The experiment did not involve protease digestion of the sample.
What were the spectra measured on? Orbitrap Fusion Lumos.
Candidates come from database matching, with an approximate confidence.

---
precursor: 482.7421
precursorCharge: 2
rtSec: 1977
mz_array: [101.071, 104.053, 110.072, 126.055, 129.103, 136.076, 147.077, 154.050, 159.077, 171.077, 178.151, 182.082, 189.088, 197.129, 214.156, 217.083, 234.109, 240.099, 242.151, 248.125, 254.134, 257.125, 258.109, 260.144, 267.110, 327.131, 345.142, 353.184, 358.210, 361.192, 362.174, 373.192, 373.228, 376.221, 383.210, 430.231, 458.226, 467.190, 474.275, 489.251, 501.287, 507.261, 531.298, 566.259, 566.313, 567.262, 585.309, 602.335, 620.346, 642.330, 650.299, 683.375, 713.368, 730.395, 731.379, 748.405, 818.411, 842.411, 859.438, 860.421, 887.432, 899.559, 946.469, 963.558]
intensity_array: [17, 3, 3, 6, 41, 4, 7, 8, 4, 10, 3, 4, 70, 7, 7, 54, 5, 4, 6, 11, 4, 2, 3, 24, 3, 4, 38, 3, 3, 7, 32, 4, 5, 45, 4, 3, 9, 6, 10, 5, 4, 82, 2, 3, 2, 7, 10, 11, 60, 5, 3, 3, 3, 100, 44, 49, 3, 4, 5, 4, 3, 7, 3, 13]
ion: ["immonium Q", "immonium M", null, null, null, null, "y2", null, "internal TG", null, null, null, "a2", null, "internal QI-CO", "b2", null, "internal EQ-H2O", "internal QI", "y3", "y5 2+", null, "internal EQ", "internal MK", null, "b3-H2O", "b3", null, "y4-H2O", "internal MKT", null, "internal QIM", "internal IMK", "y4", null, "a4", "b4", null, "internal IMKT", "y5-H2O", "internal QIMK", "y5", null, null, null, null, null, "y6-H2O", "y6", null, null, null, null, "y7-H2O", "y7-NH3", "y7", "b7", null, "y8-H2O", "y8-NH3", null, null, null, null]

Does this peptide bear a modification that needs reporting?
No reportable modification.

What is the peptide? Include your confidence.
SEQIMKTGA
Estimated confidence: 99%
Alternatives: nothing close

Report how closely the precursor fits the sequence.
The m/z calculates to 482.7420, so the error is +0.1 ppm.